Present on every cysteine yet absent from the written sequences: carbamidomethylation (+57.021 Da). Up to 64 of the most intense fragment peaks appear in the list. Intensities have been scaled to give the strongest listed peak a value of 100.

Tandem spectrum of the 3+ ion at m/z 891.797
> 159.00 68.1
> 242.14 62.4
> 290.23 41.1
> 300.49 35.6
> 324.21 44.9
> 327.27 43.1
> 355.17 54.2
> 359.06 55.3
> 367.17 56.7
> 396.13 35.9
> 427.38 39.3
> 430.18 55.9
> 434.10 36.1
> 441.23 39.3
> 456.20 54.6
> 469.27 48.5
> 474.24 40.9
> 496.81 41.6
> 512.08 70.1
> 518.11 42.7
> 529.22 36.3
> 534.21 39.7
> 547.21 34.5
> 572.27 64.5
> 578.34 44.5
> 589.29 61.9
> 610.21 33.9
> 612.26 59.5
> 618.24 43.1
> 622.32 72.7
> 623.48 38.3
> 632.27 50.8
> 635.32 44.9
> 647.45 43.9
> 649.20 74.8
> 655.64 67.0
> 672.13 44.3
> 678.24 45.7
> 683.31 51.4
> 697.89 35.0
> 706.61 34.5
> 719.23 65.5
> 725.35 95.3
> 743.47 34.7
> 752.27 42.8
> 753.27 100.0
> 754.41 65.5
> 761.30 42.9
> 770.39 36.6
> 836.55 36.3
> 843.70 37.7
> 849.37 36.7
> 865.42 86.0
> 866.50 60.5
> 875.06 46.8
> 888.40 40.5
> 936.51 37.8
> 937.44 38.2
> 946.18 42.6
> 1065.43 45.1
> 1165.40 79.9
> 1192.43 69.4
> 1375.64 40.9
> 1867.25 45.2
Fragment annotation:
- y_2 +DR, 290.23
- y_5 +DLA, 589.29
- y_6 +Y, 752.27
- y_7 +L, 865.42
- y_8 +A, 936.51
- b_2 +SA, 159.00
- b_7, 618.24
- b_15^2, 649.20
- b_25^2, 1192.43
- y_4 or b_5, 474.24
- y_7 13C, 866.50
Suggested sequence: SATITGSPAPGVSLGEALQALYDLADR
Match confidence: fairly high, 90%
Mods: none | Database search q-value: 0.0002

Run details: Derived from Trichodesmium erythraeum IMS101. Conditions of this sample: strain: IMS101. Proteins were subjected to digestion with trypsin. Acquisition instrument: Orbitrap Fusion. Fragment tolerance: 0.5 m/z.